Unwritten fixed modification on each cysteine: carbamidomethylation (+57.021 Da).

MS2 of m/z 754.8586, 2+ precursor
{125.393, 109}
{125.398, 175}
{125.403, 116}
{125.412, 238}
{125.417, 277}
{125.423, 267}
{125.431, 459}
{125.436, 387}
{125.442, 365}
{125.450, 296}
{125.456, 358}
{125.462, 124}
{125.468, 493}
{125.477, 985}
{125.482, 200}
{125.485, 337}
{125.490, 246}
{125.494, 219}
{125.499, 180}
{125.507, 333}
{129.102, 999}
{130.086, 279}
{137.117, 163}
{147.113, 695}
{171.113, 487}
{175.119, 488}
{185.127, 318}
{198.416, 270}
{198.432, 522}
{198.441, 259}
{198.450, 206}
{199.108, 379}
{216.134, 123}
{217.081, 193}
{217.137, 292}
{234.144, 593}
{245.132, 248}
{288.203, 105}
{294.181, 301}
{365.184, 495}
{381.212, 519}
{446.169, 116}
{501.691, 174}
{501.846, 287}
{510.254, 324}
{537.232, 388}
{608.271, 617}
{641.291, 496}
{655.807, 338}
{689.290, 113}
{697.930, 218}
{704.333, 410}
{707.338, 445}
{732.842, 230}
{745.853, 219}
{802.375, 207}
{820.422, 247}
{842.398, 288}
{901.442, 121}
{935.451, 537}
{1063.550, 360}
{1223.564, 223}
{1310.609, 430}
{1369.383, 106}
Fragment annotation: {"129.102": "y1-H2O", "130.086": "y1-NH3", "147.113": "y1", "171.113": "a2", "199.108": "b2", "216.134": "y2-H2O", "234.144": "y2", "365.184": "y3", "446.169": "b4", "537.232": "y5", "608.271": "y6", "655.807": "y12++", "689.290": "b6", "704.333": "y13++", "707.338": "y7", "745.853": "precursor-H2O++", "802.375": "b7", "820.422": "y8", "901.442": "b8", "935.451": "y9", "1063.550": "y10", "1223.564": "y11", "1310.609": "y12"}
Hits: {"TPSCKDIVAGDMSK": "secure, 99%"}
Modified residues: only the fixed ones | Monoisotopic mass: 1507.7011 Da | Precursor error: +1.0 ppm | Neutral mass: 1507.703 Da

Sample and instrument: This sample is of Homo sapiens origin. Sample details: material: Burkitt lymphoma cells; extract: whole proteome; method: Q Exactive LC-MS/MS. Proteins were subjected to digestion with trypsin. Fragmentation = HCD.